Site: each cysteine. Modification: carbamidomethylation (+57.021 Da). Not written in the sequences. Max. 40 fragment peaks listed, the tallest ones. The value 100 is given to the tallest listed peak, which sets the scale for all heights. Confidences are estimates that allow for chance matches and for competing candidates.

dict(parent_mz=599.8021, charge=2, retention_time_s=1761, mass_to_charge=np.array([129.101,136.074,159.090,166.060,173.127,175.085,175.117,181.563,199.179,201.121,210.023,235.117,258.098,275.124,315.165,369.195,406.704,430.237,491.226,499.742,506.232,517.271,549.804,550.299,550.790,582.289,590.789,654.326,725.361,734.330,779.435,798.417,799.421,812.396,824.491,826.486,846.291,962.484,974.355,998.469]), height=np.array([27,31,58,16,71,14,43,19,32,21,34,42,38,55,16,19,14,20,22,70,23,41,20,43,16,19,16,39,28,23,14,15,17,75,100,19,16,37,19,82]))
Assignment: TVWSAHSGPTR (confidence 99%)
Mods: none; Molecular formula: C52H79N17O16; Precursor error: +0.5 ppm; Source protein: Proprotein convertase subtilisin/kexin type 9 (PCSK9, Q8NBP7); Position in protein: 459-469; Protein's organism: Homo sapiens; Precursor neutral mass: 1197.590 Da; Residues whose order the peaks leave open: T1-V2, G8-T10
Identified fragments: [(159.090, "Imm-W"), (173.127, "a2"), (175.117, "y1"), (201.121, "b2"), (369.195, "b3-H2O"), (406.704, "y8²⁺"), (430.237, "y4"), (491.226, "y9-NH3²⁺"), (499.742, "y9²⁺"), (517.271, "y5"), (590.789, "prec-H2O²⁺"), (654.326, "y6"), (725.361, "y7"), (812.396, "y8"), (998.469, "y9")]

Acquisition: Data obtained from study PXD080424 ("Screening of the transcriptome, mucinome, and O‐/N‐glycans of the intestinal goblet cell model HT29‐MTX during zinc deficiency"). Organism: Homo sapiens. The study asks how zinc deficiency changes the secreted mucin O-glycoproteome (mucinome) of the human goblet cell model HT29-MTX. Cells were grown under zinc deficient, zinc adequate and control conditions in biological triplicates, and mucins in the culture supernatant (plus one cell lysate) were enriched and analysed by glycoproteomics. Protease: trypsin. Acquisition details: instrument Orbitrap Eclipse, fragmentation HCD.